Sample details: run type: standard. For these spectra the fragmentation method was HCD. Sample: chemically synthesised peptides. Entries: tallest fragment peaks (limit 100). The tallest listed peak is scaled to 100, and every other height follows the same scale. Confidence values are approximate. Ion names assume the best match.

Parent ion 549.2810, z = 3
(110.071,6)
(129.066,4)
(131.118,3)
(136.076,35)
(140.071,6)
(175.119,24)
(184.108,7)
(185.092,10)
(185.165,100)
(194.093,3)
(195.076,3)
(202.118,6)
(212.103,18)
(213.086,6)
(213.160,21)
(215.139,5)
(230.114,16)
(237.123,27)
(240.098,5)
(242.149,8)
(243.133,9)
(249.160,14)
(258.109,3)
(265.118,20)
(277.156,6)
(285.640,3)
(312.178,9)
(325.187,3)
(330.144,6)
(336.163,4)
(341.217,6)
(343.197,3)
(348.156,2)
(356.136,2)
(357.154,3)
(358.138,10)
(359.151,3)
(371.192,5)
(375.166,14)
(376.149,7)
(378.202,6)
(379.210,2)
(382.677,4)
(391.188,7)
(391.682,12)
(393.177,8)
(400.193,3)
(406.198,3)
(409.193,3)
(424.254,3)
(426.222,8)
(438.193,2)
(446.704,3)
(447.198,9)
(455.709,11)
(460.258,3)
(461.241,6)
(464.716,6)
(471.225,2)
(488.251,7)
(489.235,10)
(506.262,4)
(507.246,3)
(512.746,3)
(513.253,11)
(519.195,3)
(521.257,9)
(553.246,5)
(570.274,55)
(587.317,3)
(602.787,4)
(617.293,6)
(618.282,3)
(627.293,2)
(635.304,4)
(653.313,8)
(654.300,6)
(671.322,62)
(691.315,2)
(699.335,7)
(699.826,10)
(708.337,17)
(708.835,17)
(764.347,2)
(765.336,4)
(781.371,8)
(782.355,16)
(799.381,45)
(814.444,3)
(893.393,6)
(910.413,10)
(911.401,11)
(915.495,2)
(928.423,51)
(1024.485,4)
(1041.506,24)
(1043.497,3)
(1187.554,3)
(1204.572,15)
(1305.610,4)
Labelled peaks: 175.119 is y1 +R, 312.178 is y2 +H, 426.222 is y3 +N, 513.253 is y4 +S, 570.274 is y5 +G, 285.640 is y5++, 671.322 is y6 +T, 336.163 is y6++, 799.381 is y7 +Q, 400.193 is y7++, 928.423 is y8 +E, 464.716 is y8++, 1041.506 is y9 +L, 521.257 is y9++, 1204.572 is y10 +Y, 602.787 is y10++, 1305.610 is y11 +T, 653.313 is y11++, 213.160 is b2 +VI, 341.217 is b3 +Q, 409.193 is y3-NH3, 553.246 is y5-NH3, 654.300 is y6-NH3, 781.371 is y7-H2O, 782.355 is y7-NH3, 391.188 is y7-H2O++, 391.682 is y7-NH3++, 910.413 is y8-H2O, 911.401 is y8-NH3, 455.709 is y8-H2O++, 1024.485 is y9-NH3, 512.746 is y9-NH3++, 1187.554 is y10-NH3, 708.337 is y12-H2O++, 708.835 is y12-NH3++, 424.254 is b4-H2O, 587.317 is b5-H2O, 185.165 is a2, 202.118 is internal QT-CO, 212.103 is internal QT-H2O, 215.139 is internal LE-CO, 230.114 is internal QT, 237.123 is internal TY-CO, 240.098 is internal EQ-H2O, 242.149 is internal IQ, 243.133 is internal LE, 249.160 is internal YL-CO, 258.109 is internal EQ, 265.118 is internal TY, 277.156 is internal YL, 325.187 is internal IQT-H2O, 343.197 is internal IQT, 371.192 is internal LEQ, 375.166 is internal QTY-H2O, 378.202 is internal TYL, 393.177 is internal QTY, 406.198 is internal YLE, 506.262 is internal IQTY, 507.246 is internal TYLE, 110.071 is immonium H, 136.076 is immonium Y
ID: VIQTYLEQTGSNHR - 0.99
Chemical formula: C70H112N22O24 | Error: -0.5 ppm | Matched intensity: 82% | Residues the ladder does not order: V1-I2